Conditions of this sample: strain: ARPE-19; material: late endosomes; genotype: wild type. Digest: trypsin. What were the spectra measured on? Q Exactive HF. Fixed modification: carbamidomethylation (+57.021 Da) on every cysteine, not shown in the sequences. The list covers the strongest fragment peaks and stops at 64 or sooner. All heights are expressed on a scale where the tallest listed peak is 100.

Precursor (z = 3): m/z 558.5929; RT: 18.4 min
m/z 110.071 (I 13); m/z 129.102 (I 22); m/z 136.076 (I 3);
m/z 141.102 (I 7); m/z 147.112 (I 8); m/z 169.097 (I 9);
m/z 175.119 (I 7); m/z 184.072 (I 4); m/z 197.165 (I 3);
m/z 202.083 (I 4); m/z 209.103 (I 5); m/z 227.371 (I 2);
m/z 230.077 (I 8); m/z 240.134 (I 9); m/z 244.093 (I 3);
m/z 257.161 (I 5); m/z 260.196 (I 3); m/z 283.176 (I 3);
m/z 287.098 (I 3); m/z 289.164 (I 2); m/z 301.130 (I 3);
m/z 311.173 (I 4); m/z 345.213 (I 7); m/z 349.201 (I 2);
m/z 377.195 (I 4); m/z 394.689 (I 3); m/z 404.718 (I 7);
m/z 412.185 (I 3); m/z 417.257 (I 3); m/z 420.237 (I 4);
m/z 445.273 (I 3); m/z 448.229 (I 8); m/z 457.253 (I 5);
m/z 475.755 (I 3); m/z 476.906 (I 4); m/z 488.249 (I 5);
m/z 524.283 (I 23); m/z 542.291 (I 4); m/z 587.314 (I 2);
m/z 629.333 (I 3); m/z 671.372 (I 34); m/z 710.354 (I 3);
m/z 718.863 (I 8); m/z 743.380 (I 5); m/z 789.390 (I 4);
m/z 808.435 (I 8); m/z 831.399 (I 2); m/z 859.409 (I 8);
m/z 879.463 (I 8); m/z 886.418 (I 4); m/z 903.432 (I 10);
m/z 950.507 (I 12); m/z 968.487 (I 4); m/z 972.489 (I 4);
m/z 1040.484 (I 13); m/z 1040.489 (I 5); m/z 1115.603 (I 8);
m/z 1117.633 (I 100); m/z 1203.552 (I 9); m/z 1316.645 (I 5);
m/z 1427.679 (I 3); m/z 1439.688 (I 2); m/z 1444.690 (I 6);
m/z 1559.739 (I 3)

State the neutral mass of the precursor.
1672.757 Da [(m/z − 1.00728) × 3].

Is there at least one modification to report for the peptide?
None.

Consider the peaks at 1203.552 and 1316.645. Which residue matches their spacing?
The step is 113.093; leucine or isoleucine (L/I) has residue mass 113.084 and matches it.

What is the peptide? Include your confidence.
NDGALYHNNEEKNR
Est. probability: 99%
Not ruled out: none found

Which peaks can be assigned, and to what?
110.07 imm. H; 136.08 imm. Y; 175.12 y1; 202.08 a2; 230.08 b2; 287.10 b3; 289.16 y2; 417.26 y3; 789.39 y6; 886.42 y7-NH3; 903.43 y7; 1040.49 y8; 1203.55 y9; 1316.65 y10; 1427.68 y12-NH3; 1444.69 y12; 1559.74 y13

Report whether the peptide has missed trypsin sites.
Missed sites: 1, after K12.